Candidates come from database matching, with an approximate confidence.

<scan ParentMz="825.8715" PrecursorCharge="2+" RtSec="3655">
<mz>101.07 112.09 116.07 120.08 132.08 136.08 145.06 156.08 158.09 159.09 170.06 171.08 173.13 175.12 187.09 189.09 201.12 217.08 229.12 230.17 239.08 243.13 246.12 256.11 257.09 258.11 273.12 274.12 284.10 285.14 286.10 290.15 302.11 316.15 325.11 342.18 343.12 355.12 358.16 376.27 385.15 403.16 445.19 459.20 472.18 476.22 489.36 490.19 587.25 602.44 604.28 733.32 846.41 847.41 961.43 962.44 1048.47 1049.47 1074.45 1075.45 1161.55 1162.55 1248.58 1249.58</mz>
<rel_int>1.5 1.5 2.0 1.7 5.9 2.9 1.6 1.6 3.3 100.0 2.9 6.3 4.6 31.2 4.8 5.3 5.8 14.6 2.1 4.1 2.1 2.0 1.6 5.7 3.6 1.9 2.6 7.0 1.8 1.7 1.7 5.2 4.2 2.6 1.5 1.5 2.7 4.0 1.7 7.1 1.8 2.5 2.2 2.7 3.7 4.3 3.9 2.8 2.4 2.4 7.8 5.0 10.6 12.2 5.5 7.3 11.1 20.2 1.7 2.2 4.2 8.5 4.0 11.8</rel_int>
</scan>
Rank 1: TDWSLSDLEQWDR
Match confidence: 0.99
Calculated mass: 1649.7322 Da
Backbone bonds with an ion: 11 of 12
Organism: Mus musculus
Observed mass: 1649.728 Da
What each peak is: 101.07 Q immonium, 112.09 R-17 immonium, 158.09 y1-17, 159.09 W immonium, 173.13 SL-28 internal, 175.12 y1, 189.09 a2, 201.12 SL internal, 217.08 b2, 229.12 DL internal, 243.13 LE internal, 246.12 WS-28 internal, 256.11 WS-18 internal, 258.11 EQ internal, 273.12 y2-17, 274.12 WS internal, 290.15 y2, 302.11 DW internal, 316.15 LSD internal, 358.16 DLE internal, 385.15 b3-18, 403.16 b3, 445.19 SDLE internal, 459.20 y3-17, 472.18 b4-18, 476.22 y3, 490.19 b4, 587.25 y4-17, 604.28 y4, 733.32 y5, 846.41 y6, 961.43 y7, 1048.47 y8, 1161.55 y9, 1248.58 y10

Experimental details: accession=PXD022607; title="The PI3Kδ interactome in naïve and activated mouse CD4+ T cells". Source organism: Mus musculus. Experimental condition: material: CD4+ T cell blasts; extract: streptavidin affinity purification; mixed: p110δ-AviTag vs control pull-down, unstimulated vs TCR-stimulated. Protease: trypsin. Tandem mass spectra were obtained on Q Exactive Plus by means of HCD fragmentation.